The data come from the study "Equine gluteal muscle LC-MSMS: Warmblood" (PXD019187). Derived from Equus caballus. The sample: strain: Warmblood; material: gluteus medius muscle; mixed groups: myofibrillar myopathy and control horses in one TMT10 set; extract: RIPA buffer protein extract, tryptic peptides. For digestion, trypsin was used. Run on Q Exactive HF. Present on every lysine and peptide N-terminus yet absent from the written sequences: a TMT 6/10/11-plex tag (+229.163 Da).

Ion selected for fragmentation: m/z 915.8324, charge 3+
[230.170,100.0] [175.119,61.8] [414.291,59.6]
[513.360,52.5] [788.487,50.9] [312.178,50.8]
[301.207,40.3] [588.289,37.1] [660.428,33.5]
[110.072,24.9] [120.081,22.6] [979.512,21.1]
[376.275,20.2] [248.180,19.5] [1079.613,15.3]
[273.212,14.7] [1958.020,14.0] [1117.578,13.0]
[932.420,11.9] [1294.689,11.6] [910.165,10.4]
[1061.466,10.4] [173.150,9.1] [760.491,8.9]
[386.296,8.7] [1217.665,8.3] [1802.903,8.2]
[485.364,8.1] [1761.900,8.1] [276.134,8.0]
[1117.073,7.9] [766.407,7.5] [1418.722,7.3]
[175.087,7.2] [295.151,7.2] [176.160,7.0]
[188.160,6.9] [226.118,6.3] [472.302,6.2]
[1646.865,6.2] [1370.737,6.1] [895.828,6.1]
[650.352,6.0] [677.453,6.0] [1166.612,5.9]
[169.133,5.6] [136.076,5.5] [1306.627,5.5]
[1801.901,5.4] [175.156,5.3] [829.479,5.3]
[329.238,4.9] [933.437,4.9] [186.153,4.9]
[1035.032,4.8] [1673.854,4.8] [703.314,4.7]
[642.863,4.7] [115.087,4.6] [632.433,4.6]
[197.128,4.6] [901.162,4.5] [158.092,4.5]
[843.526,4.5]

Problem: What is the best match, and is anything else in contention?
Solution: ALVFQPVTELKEQTDFEHR (confidence 99%)

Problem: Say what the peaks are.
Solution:
* 175.119 = y1
* 312.178 = y2
* 588.289 = y4
* 703.314 = y5
* 932.420 = y7
* 1061.466 = y8
* 1418.722 = y9
* 766.407 = y10(2+)
* 1761.900 = y12
* 1958.020 = y14
* 979.512 = y14(2+)
* 1117.073 = y16(2+)
* 1166.612 = y17(2+)
* 301.207 = b1
* 414.291 = b2
* 513.360 = b3
* 660.428 = b4
* 788.487 = b5
* 1079.613 = b15(2+)
* 1217.665 = b17(2+)
* 158.092 = y1-NH3
* 295.151 = y2-NH3
* 1035.032 = y15-NH3(2+)
* 273.212 = a1
* 386.296 = a2
* 485.364 = a3
* 632.433 = a4
* 760.491 = a5
* 910.165 = prec-NH3(3+)
* 169.133 = internal PV-CO
* 197.128 = internal PV
* 226.118 = internal QP
* 276.134 = internal FQ
* 110.072 = immonium H
* 120.081 = immonium F
* 230.170 = cleaved tag
* 933.437 = y7 M+1
* 1117.578 = y16(2+) M+1

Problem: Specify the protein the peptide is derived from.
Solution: ATP-dependent 6-phosphofructokinase, muscle type (PFKM, Q867C9), residues 717 to 735.

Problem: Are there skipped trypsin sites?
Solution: Yes: after K11 (1 in all).

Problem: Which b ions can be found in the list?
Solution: b1, b2, b3, b4, b5, b15 and b17.